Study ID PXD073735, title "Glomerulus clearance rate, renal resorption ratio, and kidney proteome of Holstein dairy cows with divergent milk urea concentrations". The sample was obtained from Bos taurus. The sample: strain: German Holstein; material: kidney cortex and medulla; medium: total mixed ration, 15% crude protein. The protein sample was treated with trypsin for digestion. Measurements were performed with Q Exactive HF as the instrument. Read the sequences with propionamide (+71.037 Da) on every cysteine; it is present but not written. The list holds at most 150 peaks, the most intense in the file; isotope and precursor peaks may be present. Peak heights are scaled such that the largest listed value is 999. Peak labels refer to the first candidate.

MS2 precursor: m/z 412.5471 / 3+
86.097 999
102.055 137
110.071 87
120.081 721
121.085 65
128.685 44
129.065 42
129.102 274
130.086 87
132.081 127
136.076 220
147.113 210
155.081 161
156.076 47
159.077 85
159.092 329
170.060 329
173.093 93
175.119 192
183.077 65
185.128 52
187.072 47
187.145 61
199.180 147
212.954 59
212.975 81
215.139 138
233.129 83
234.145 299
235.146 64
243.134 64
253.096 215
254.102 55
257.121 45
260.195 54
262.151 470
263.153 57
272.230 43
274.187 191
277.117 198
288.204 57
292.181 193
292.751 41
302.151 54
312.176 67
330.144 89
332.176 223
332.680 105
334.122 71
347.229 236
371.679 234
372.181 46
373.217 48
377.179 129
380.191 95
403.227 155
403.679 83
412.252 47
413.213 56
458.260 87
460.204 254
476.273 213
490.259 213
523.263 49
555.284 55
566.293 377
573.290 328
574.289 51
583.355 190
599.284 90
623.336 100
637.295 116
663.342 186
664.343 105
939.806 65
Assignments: y1 +R at 175.12; y2 +V at 274.19; y3 +E at 403.23; y4 +Y at 566.29; y5 +P at 663.34; y5++ at 332.18; b3++ +KSE at 173.09; b4 +D at 460.20; b5 +L at 573.29; b5-H2O at 555.28; imm. L/I at 86.10; imm. E at 102.06; imm. Y at 136.08; y5++ iso1 at 332.68; b5 iso1 at 574.29; y5 iso1 at 664.34
Putative IDs:
1) KSEDLPYEVR - 99%
Mods: none | Theoretical neutral mass: 1234.6194 Da | Precursor error: +0.1 ppm | Backbone bonds with an ion: 7 of 9 | From protein: Aspartoacylase (ASPA, P46446) | Stretches of unproven order: K1-E3